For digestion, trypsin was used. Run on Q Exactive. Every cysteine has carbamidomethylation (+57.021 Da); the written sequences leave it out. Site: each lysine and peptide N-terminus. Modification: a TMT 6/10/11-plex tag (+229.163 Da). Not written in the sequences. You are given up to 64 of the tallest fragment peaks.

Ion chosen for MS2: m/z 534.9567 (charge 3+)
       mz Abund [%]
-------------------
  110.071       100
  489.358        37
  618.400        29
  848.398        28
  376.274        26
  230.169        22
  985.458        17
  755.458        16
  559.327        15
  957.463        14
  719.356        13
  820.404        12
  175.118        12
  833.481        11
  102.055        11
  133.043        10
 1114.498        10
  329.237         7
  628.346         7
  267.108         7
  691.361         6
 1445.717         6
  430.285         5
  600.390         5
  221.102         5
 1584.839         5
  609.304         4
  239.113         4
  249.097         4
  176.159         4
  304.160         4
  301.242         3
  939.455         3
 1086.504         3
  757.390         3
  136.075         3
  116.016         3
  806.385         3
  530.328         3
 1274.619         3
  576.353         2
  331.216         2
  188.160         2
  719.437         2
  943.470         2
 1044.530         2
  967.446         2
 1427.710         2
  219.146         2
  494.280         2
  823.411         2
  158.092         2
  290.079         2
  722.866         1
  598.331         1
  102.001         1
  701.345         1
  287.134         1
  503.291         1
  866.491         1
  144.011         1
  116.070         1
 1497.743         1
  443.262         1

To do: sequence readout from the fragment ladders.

Precursor m/z = 534.9567, charge = 3+, neutral mass = 1601.848 Da.

y series, read from the C-terminus, starting from water plus a proton (19.018):
y1 376.274: +357.256 = K(+229.16)
y2 489.358: +113.084 = L/I
y3 618.400: +129.042 = E
y4 755.458: +137.058 = H
y6 1044.530: +289.072 = tentatively C(+57.02) + E, order unknown
y8 1274.619: +230.089 = tentatively E + T, or M + V, order unknown
End of the y ladder to MH+: 328.24 = V with the terminal +229.16

Start at 1.007 (a proton) and follow the b series from the N-terminus:
b1 329.237: +328.230 = V with the terminal +229.16
b2 430.285: +101.048 = T
b3 559.327: +129.042 = E
b4 719.356: +160.029 = C(+57.02)
b5 848.398: +129.042 = E
b6 985.458: +137.060 = H
b7 1114.498: +129.040 = E
Interval from the last b ion to the full peptide (MH+ less H2O): 470.35 = tentatively K(+229.16) + L/I, order unknown

Matched to VTECEHELK, 1601.849 Da calc. The steps do not tell L from I, so the letters chosen there are not shown by the ladders.

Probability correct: 99%
Peak identities: 376.274 y1 +K, 489.358 y2 +L, 618.400 y3 +E, 755.458 y4 +H, 1044.530 y6 +CE, 1274.619 y8 +TE, 329.237 b1 +V, 430.285 b2 +T, 559.327 b3 +E, 719.356 b4 +C, 848.398 b5 +E, 985.458 b6 +H, 1114.498 b7 +E, 600.390 y3-H2O, 866.491 y5-H2O, 701.345 b4-H2O, 967.446 b6-H2O, 301.242 a1, 691.361 a4, 820.404 a5, 957.463 a6, 1086.504 a7, 239.113 internal EH-CO, 249.097 internal EH-H2O, 267.108 internal EH, 290.079 internal EC, 102.055 immonium E, 110.071 immonium H, 133.043 immonium C(cam), 230.169 tag ion